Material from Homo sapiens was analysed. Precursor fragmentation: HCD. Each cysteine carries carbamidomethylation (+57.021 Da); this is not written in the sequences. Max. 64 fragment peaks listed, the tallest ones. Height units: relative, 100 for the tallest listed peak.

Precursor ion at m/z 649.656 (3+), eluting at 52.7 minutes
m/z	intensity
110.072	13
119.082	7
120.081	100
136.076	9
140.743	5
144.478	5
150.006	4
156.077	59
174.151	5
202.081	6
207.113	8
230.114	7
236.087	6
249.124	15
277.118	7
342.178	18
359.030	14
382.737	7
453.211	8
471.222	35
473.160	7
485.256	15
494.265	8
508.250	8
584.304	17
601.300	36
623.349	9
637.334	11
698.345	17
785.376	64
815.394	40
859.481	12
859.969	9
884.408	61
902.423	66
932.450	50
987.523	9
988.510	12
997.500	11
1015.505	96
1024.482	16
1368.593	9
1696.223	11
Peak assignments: Imm-H = 110.072 | Imm-F = 120.081 | y1 = 156.077 | int(SN) = 202.081 | y3 = 342.178 | y4-H2O = 453.211 | y4 = 471.222 | b9 2+ = 508.250 | y5 = 584.304 | b5 = 601.300 | y6 = 698.345 | y7 = 785.376 | b7 = 815.394 | b8-H2O = 884.408 | b8 = 902.423 | y8 = 932.450 | b9-H2O = 997.500 | b9 = 1015.505
Putative IDs:
  TDRLDVDSLFSNIESVH: near certain
Modified residues: none; Formula: C83H131N23O31; Calculated monoisotopic mass: 1945.9381 Da; Backbone bonds with an ion: 10 of 16; Source protein: Rho guanine nucleotide exchange factor 38 (ARHGEF38, Q9NXL2); Observed mass: 1945.946 Da